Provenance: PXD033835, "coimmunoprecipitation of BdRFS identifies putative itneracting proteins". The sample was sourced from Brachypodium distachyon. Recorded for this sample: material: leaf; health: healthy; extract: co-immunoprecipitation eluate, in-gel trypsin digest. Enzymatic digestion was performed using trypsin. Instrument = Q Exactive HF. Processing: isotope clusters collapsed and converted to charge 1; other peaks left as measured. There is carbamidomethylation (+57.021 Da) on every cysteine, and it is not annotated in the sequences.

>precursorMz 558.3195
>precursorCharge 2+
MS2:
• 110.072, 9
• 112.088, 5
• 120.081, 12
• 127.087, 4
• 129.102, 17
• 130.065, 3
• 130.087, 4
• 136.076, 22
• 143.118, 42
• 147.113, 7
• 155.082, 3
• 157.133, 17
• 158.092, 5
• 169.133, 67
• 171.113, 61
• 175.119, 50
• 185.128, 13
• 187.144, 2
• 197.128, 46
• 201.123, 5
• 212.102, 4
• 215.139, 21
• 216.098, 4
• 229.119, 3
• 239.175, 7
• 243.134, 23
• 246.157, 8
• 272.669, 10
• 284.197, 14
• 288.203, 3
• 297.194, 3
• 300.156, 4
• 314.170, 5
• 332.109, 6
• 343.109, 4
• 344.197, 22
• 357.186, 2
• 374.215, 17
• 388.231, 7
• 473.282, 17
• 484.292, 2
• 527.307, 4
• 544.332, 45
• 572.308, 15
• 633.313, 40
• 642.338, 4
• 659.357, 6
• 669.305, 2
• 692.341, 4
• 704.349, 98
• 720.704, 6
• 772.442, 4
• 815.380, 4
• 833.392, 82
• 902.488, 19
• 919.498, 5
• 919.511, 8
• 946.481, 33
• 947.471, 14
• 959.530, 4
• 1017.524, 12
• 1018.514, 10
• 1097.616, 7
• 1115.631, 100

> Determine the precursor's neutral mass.
Take the m/z, subtract 1.00728, multiply what remains by 2, and you get 1114.624 Da.

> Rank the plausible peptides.
PVFLDGGVRR
Probability correct: 0.99
Also possible: none in contention

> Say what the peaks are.
y1	175.119
y5	544.332
y5²⁺	272.669
y6	659.357
y7	772.442
y8	919.511
b2	197.128
b3	344.197
b5	572.308
y1-NH3	158.092
y5-NH3	527.307
y8-NH3	902.488
a2	169.133
precursor	1115.631
imm R-NH3	112.088
imm F	120.081